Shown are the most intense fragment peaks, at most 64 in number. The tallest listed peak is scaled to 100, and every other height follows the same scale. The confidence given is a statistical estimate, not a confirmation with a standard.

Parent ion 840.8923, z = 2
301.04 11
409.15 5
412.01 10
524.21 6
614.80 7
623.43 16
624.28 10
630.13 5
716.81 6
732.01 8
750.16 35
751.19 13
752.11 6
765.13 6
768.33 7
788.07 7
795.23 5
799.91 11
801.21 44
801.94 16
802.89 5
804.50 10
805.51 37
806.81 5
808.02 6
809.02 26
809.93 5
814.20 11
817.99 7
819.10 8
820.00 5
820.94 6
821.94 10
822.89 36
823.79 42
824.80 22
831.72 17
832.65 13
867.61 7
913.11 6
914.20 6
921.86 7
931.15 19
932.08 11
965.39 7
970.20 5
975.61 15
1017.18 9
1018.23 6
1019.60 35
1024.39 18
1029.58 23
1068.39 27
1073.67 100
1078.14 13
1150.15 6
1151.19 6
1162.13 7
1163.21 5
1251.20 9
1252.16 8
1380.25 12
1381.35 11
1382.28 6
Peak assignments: 409.15: y3, 524.21: y4, 750.16: y6, 1251.20: y11, 1380.25: y12, 301.04: b2, 817.99: b7, 931.15: b8, 412.01: b3-H2O, 913.11: b8-H2O, 831.72: p-H2O++, 751.19: y6 isotope, 932.08: b8 isotope, 1252.16: y11 isotope, 1381.35: y12 isotope
First choice: HYETGETLPEDVYK
Conf.: near certain, 99%
Modified residues: none; Molecular formula: C75H109N17O27; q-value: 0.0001; Neutral mass: 1679.770 Da; Order taken from the database: H1-Y2, T4-T7, P9-E10, V12-K14

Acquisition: Protease used: trypsin. Fragmentation type: CID. MS2 resolution: low (0.5 m/z tolerance).